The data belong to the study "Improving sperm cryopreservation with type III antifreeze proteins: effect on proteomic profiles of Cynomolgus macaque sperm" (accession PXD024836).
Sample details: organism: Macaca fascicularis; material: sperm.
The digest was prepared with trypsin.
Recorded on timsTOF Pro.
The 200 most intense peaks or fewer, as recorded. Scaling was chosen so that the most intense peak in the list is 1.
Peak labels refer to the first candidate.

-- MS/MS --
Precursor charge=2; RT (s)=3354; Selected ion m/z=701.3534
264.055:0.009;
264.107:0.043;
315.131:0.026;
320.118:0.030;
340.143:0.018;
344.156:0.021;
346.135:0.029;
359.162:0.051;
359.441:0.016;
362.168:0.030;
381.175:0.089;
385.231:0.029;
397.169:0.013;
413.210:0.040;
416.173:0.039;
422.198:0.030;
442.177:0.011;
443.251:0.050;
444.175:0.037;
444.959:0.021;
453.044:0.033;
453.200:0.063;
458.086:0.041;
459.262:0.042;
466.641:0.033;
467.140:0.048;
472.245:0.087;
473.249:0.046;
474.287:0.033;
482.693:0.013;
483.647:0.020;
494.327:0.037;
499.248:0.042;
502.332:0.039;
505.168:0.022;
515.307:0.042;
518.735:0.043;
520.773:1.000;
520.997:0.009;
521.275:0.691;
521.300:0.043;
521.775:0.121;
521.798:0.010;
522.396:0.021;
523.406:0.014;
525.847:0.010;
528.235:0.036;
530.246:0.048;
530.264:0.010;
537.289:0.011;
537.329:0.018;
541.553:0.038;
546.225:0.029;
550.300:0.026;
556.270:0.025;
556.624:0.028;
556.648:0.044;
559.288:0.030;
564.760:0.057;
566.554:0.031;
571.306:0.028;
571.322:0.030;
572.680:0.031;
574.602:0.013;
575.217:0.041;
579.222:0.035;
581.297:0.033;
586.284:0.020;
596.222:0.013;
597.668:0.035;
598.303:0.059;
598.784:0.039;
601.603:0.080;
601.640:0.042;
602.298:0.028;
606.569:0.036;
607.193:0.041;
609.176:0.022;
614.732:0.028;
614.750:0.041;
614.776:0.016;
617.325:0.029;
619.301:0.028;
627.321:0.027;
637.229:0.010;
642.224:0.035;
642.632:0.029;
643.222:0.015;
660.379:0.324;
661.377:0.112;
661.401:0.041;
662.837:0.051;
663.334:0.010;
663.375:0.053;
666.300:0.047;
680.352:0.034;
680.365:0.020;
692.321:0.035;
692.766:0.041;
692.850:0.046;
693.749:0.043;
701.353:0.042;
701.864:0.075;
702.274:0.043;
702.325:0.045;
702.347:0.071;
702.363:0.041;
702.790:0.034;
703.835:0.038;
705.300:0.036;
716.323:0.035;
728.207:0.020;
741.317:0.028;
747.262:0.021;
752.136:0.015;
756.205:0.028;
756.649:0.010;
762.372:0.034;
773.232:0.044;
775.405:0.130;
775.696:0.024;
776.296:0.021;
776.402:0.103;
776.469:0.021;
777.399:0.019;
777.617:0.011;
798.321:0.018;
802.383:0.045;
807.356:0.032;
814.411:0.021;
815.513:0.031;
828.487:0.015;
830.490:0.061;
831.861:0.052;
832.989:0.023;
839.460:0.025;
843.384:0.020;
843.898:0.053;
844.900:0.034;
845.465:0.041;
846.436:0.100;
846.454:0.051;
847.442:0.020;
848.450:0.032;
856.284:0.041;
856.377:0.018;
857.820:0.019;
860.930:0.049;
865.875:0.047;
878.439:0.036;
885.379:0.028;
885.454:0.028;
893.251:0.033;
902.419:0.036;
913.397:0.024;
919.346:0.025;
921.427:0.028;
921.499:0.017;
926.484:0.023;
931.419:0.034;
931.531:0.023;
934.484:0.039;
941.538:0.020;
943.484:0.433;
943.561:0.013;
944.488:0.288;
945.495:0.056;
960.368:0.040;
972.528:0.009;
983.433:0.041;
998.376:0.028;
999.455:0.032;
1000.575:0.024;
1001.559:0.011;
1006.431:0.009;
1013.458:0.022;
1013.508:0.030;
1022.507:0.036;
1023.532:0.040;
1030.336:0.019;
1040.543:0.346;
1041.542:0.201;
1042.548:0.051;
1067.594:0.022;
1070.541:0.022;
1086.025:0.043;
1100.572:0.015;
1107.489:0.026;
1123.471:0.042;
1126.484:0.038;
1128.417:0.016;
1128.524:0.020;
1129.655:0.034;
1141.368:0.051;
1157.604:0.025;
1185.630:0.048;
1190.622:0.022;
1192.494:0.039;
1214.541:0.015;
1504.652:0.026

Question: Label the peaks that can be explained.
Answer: 474.287 (y3 +LWR) | 660.379 (y5 +SV) | 775.405 (y6 +N[+0.9840]) | 846.454 (y7 +A) | 943.484 (y8 +P) | 472.245 (y8^2) | 1040.543 (y9 +P) | 520.773 (y9^2) | 362.168 (b3 +FDV) | 556.270 (b5 +PP) | 619.301 (y11-NH3^2) | 344.156 (b3-H2O) | 1023.532 (b10-H2O) | 692.850 (prec-NH3^2) | 701.353 (prec^2) | 381.175 (internal PPAN[+0.9840]) | 521.275 (y9^2+i) | 521.775 (y9^2+2i) | 661.377 (y5+i) | 776.402 (y6+i) | 777.399 (y6+2i) | 944.488 (y8+i) | 945.495 (y8+2i) | 1041.542 (y9+i) | 1042.548 (y9+2i)

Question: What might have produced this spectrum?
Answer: FDVPPAN[+0.9840]SVLWR (99%)